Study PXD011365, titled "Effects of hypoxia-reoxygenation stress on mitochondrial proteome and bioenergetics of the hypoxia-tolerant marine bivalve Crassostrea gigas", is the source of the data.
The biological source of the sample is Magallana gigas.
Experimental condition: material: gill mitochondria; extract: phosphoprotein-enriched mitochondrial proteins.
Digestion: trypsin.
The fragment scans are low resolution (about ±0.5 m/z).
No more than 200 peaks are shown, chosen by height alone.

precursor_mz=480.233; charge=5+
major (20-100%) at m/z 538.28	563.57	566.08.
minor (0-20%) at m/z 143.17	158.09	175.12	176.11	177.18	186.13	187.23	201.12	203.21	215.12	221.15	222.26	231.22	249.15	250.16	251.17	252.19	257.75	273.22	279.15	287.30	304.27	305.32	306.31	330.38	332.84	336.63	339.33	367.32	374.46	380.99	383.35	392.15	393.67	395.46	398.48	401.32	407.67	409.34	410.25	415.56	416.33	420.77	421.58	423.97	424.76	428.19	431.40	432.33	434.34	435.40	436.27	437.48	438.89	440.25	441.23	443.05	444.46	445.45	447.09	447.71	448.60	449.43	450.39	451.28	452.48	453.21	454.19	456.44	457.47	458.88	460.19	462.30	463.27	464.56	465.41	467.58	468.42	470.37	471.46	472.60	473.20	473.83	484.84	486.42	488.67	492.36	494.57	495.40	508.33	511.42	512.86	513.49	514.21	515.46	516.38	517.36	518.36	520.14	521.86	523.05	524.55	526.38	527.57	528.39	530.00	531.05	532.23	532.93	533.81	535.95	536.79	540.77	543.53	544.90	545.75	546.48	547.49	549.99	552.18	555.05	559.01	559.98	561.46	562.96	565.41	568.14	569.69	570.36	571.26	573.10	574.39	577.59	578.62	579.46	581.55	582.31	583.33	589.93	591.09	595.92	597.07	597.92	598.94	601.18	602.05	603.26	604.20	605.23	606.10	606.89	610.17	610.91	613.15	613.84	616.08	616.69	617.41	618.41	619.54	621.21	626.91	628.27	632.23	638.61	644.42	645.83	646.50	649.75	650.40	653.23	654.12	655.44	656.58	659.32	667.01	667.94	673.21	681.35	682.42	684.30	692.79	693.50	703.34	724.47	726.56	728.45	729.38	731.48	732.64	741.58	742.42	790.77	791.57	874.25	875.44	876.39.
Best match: FTVDKVNFHMFDVGGQRDER - 0.90
Matched intensity: 19% | Backbone bonds with an ion: 8 of 19 | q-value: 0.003 | Measured neutral mass: 2396.129 Da
Explained peaks:
566.08 b15+++
516.38 y9++
304.27 y2
409.34 y7++
458.88 y8++
249.15 b2
741.58 b12++
589.93 y10++
221.15 a2
544.90 b9++
437.48 y11+++